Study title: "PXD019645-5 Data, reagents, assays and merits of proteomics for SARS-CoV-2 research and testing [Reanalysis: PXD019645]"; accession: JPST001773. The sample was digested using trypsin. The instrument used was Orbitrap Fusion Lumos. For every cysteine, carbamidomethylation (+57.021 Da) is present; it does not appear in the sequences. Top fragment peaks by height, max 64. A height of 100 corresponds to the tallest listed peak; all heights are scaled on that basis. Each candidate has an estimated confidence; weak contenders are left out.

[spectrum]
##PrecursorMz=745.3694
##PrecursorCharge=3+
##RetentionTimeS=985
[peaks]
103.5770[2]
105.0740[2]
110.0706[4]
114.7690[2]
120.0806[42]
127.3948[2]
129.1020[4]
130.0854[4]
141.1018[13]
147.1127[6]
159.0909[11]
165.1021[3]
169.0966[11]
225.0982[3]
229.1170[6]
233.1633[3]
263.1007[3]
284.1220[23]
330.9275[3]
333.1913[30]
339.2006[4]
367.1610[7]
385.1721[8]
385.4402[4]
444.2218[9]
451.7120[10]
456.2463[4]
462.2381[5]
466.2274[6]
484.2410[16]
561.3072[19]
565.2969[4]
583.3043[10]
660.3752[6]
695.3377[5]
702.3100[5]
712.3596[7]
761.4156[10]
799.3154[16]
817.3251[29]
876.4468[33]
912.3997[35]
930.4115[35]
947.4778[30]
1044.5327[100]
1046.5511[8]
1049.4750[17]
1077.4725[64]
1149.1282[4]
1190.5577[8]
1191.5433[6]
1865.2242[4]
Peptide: DGFWSHSIFLPADTVVEWK [0.99]
Bond coverage: 12 of 18 | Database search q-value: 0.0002 | Neutral mass: 2233.086 Da | Order not shown by the fragments: D1-S7
Ion assignments: 1044.5327 y(9), 1077.4725 b(9), 120.0806 immonium F, 930.4115 b(8), 912.3997 b(8)-H2O, 876.4468 y(7), 947.4778 y(8), 333.1913 y(2), 817.3251 b(7), 284.1220 PAD internal, 561.3072 y(4), 484.2410 PADTV internal, 799.3154 b(7)-H2O, 141.1018 PA-CO internal, 159.0909 immonium W, 169.0966 PA internal, 761.4156 y(6), 583.3043 PADTVV internal, 444.2218 y(3)-H2O, 1190.5577 b(10), 385.1721 PADT internal, 660.3752 y(5), 229.1170 VE internal, 147.1127 y(1), 462.2381 y(3), 110.0706 immonium H, 129.1020 y(1)-H2O, 130.0854 y(1)-NH3, 225.0982 SH internal